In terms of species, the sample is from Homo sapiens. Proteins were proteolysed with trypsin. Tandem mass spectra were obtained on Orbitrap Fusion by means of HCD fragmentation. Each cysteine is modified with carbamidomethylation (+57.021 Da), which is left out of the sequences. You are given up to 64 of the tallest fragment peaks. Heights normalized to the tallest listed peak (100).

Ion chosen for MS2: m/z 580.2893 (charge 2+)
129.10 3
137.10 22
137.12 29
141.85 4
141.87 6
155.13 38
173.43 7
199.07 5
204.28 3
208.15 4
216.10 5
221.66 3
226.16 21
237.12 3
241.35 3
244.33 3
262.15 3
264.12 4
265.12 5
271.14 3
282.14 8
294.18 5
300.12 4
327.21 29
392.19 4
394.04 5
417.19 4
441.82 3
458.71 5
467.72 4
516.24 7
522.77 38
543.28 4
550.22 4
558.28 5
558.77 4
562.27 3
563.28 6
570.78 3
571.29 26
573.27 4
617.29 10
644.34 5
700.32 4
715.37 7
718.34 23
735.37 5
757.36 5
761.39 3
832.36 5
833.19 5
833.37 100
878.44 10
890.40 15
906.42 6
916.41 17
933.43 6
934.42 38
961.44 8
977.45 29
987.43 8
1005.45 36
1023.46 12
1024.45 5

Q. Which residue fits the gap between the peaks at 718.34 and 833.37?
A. The observed gap, 115.03, agrees with the residue mass of aspartate (D), 115.03.

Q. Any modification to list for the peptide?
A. Yes, this peptide carries a heavy SILAC label on R2 and a heavy SILAC label on K10.

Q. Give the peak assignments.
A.
* 155.13 = y1
* 226.16 = y2
* 327.21 = y3
* 543.28 = y5
* 644.34 = y6
* 715.37 = y7
* 878.44 = y8
* 522.77 = y9^2
* 282.14 = b2
* 516.24 = b4
* 617.29 = b5
* 718.34 = b6
* 833.37 = b7
* 417.19 = b7^2
* 934.42 = b8
* 467.72 = b8^2
* 1005.45 = b9
* 137.12 = y1-H2O
* 208.15 = y2-H2O
* 265.12 = b2-NH3
* 700.32 = b6-H2O
* 916.41 = b8-H2O
* 458.71 = b8-H2O^2
* 987.43 = b9-H2O
* 906.42 = a8
* 977.45 = a9
* 571.29 = prec-H2O^2

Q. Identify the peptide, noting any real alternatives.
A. DR[Label:13C(6)15N(4)]YATTDTAK[Label:13C(6)15N(2)]
How sure: confident

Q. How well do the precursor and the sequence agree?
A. Against the calculated m/z of 580.2891, the error is +0.4 ppm.

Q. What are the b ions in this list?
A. b2, b4, b5, b6, b7, b8 and b9.